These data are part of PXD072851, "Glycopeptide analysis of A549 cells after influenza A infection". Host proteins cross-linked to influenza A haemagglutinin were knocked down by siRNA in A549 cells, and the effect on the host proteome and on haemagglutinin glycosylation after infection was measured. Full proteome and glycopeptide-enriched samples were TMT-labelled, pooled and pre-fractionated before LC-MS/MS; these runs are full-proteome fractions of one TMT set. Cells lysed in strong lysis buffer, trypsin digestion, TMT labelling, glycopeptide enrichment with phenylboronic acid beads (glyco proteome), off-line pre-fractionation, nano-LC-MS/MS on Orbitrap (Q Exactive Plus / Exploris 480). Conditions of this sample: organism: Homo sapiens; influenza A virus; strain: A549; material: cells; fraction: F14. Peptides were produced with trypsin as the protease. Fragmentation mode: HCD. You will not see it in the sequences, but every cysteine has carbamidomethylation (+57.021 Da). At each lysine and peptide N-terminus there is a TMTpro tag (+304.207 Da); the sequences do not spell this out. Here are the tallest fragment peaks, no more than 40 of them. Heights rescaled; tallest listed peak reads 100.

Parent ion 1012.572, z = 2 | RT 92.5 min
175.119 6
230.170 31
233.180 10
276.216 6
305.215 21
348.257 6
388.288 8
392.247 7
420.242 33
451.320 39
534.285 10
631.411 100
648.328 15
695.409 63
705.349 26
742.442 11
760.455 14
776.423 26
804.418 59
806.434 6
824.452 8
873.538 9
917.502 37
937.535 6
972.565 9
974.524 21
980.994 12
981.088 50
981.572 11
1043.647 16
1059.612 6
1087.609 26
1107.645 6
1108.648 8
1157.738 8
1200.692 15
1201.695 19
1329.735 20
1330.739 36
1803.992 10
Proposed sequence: DNNGVIGLLEPM[Oxidation]K, probability 99%
Theoretical neutral mass: 2023.1269 Da
Matched intensity: 74%
Protein match: Regulator of chromosome condensation (RCC1, P18754)
Observed mass: 2023.129 Da
Annotated peaks: 631.41: y3-CH4SO, 695.41: y3, 804.42: b5, 451.32: y1, 917.50: b6, 420.24: b1, 1087.61: b8, 705.35: b4, 776.42: a5, 305.22: cleaved tag, 974.52: b7, 1329.74: b10, 1201.70: b9 iso1, 1043.65: y7-CH4SO, 1200.69: b9, 648.33: b3, 760.46: y4-CH4SO, 534.29: b2, 873.54: y5-CH4SO, 824.45: y4, 1108.65: y7 iso1, 392.25: a1, 1107.65: y7, 806.43: y4-H2O, 937.54: y5, 1059.61: a8